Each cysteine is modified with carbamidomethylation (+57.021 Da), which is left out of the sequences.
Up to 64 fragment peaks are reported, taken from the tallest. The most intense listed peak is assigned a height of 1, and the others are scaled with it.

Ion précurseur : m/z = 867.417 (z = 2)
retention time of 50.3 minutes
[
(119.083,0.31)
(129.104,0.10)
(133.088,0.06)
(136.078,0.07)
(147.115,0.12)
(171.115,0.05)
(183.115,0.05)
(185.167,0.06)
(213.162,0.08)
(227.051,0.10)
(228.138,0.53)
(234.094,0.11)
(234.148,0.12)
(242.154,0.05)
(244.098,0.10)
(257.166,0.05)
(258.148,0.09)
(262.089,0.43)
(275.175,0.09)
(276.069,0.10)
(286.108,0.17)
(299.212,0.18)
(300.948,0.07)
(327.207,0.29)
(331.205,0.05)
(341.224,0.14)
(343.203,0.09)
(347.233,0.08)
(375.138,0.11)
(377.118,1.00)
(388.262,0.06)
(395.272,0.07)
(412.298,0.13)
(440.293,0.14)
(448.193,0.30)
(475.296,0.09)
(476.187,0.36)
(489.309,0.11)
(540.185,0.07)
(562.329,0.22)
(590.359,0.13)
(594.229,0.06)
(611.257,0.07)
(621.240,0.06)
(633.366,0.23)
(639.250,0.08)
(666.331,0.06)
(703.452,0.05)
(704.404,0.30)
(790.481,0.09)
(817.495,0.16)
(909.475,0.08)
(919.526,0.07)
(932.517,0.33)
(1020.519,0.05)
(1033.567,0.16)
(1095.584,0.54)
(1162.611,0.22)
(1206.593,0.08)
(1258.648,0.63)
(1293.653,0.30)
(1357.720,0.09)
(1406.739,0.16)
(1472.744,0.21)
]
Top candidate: TCDVYYDIAASQLSK
Match confidence: 99%
Lower-ranked matches: none in contention
Modified residues: only the fixed ones
Chemical formula: C75H116N18O27S
Calculated monoisotopic mass: 1732.7978 Da
Explained intensity: 57%
Backbone bonds with an ion: 13 of 14
Order not shown by the fragments: T1-C2
Peak assignments:
147.115  y1
234.148  y2
347.233  y3
475.296  y4
562.329  y5
633.366  y6
704.404  y7
817.495  y8
932.517  y9
1095.584  y10
1258.648  y11
1357.720  y12
1472.744  y13
262.089  b2
377.118  b3
476.187  b4
639.250  b5
129.104  y1-H2O
621.240  b5-H2O
234.094  a2
448.193  a4
611.257  a5
242.154  QL internal
276.069  CD internal
343.203  IAAS internal
375.138  CDV internal
136.078  immonium Y
Further peaks fit a co-eluting peptide: AGVVLMENESLTTIQK [z=2] - b3 228.138, y2 275.175, b4 327.207, y3 388.262, b5 440.293, y4 489.309, y5 590.359, y7 790.481, y8 919.526, y9 1033.567, y10 1162.611, y11 1293.653, y12 1406.739

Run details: The sample: material: bacterial cells; medium: meat simulation medium; time: exponential growth phase. Peptides were generated by digestion with trypsin. MS/MS on Q Exactive HF-X, fragmentation by HCD.